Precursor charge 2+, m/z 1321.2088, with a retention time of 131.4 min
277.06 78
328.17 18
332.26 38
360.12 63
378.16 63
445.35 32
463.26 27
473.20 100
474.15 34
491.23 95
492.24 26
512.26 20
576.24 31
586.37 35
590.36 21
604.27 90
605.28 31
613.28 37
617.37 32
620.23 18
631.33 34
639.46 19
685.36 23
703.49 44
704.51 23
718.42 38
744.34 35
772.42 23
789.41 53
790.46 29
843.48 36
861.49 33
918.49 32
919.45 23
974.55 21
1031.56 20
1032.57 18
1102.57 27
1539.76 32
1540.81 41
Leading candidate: M[Oxidation]ETLIVSALQPVIQALEATGDINAK
Match probability: 99%
Next best: none
PTMs: oxidation on M1; Chemical formula: C115H197N29O39S; Intensity explained: 80%; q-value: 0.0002; Neutral mass: 2640.403 Da
What each peak is: 277.06 b2, 332.26 y3, 360.12 b3-H2O, 378.16 b3, 445.35 y4, 463.26 a4, 473.20 b4-H2O, 474.15 b4-H2O+i, 491.23 b4, 492.24 b4+i, 586.37 b5-H2O, 604.27 b5, 605.28 b5+i, 617.37 y6, 685.36 b6-H2O, 703.49 b6, 704.51 b6+i, 718.42 y7, 772.42 b7-H2O or y8-NH3, 789.41 y8, 790.46 b7, 843.48 b8-H2O, 861.49 b8, 918.49 y9, 919.45 y9+i, 974.55 b9, 1031.56 y10, 1102.57 y11 or b10, 1539.76 y15

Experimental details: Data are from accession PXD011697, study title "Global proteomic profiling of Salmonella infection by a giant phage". The digest was prepared with trypsin. Measured on Orbitrap Fusion Lumos. Fragment masses are of low resolution, good to about 0.5 m/z.